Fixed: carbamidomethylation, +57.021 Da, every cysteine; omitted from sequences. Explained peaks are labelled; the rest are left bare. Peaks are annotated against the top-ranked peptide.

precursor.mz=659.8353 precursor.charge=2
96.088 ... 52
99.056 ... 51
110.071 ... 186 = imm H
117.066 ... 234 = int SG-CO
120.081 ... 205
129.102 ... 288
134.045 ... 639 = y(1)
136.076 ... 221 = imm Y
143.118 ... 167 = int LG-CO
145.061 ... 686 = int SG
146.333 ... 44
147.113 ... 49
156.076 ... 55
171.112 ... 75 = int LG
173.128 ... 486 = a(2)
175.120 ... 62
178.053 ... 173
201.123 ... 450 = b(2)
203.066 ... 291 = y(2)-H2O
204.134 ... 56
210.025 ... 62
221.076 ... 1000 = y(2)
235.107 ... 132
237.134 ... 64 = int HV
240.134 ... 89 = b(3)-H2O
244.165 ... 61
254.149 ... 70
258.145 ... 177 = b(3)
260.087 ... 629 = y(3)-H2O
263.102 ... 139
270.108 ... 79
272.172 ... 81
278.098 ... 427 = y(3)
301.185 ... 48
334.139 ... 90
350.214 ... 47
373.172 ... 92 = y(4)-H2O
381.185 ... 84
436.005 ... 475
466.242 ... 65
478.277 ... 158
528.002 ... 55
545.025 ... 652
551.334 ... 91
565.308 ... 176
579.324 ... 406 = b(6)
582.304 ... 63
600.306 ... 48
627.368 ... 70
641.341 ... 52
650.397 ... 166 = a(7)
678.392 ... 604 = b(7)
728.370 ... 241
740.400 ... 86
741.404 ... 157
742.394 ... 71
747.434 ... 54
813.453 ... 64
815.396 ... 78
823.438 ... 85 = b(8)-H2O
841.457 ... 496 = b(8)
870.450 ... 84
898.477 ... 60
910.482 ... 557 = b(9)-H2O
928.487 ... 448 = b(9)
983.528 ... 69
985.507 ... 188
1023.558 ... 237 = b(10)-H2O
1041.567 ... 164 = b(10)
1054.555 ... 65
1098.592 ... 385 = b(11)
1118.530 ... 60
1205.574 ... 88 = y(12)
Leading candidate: LSGALHVYSLGSD, probability 0.99
Elemental formula: C58H91N15O20 | Calculated monoisotopic mass: 1317.6565 Da | Error: -0.3 ppm | Explained intensity: 65% | Cleavages seen: 10 of 12 | Protein: Phosphatidylinositol-glycan-specific phospholipase D (GPLD1, P80108) | Organism: Homo sapiens | Neutral mass: 1317.656 Da | Order not fixed by the main ion series: A4-H6

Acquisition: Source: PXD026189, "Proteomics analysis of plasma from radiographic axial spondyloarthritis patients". Origin (species): Homo sapiens. Plasma depleted of six abundant proteins (Hu6 affinity cartridge), short SDS-PAGE migration, single band excised, trypsin digestion, label-free LC-MS/MS on Q Exactive HF. The sample: material: depleted plasma; treatment: adalimumab; clinical group: axial spondyloarthritis, non-responder. Peptides were generated by digestion with trypsin. Data acquired on Q Exactive HF.